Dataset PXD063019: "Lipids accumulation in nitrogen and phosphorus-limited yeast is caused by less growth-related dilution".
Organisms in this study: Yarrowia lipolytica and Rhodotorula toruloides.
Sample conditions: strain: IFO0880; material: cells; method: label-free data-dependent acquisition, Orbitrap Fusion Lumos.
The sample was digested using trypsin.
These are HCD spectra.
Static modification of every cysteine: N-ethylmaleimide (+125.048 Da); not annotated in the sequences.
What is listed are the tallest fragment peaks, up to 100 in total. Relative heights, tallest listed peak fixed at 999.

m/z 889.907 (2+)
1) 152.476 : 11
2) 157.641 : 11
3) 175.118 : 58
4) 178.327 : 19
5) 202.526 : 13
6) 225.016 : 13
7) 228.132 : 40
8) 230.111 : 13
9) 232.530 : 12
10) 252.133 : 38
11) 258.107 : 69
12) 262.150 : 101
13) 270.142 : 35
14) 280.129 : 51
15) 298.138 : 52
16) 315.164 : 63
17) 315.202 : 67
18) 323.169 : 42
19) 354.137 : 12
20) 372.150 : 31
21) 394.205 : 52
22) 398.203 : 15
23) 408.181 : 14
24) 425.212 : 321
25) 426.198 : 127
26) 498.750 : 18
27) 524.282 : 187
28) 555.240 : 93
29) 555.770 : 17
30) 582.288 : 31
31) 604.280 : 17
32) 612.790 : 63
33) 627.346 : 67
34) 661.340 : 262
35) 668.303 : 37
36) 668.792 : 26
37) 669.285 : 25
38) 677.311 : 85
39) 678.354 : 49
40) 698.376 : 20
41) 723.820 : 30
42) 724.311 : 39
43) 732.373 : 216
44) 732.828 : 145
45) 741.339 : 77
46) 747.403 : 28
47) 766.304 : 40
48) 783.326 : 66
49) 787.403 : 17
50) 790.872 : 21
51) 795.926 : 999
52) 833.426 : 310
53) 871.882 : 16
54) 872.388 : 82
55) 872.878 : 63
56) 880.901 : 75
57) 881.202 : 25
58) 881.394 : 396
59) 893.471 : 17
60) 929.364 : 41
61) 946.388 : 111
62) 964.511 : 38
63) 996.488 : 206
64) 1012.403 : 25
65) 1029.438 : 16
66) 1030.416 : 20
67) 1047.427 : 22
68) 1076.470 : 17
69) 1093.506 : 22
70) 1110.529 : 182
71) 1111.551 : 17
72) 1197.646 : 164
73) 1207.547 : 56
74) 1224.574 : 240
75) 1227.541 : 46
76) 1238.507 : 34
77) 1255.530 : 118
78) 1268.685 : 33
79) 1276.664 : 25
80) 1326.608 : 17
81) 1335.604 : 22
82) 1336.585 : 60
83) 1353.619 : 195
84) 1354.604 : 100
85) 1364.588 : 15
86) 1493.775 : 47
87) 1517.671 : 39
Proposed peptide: (pyro)-QSVQENNYTAHVYSR 99%
Monoisotopic mass: 1777.8020 Da; Backbone bonds with an ion: 13 of 14; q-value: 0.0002
Interpreted peaks:
y(1): 175.118
int VQ: 228.132
int QE-28: 230.111
int QE: 258.107
y(2): 262.150
a(3): 270.142
b(3)-18: 280.129
b(3): 298.138
int SVQ: 315.164
int QEN-18: 354.137
int QEN: 372.150
a(4): 398.203
y(3): 425.212
b(4): 426.198
y(8)^2: 498.750
y(4): 524.282
b(5): 555.240
y(9)^2: 555.770
y(10)-17^2: 604.280
y(10)^2: 612.790
y(5): 661.340
y(11)-18^2: 668.303
b(12)-18^2: 668.792
b(6): 669.285
y(11)^2: 677.311
y(6): 732.373
y(12)-17^2: 732.828
y(12)^2: 741.339
b(7)-17: 766.304
b(7): 783.326
y(13)^2: 790.872
y(7): 833.426
p-18^2: 880.901
p-17^2: 881.394
b(8)-17: 929.364
b(8): 946.388
y(8): 996.488
b(9)-17: 1030.416
b(9): 1047.427
y(9)-17: 1093.506
y(9): 1110.529
y(10)-17: 1207.547
y(10): 1224.574
a(11): 1227.541
b(11)-17: 1238.507
b(11): 1255.530
a(12): 1326.608
y(11)-18: 1335.604
b(12)-18: 1336.585
y(11): 1353.619
b(12): 1354.604
b(13): 1517.671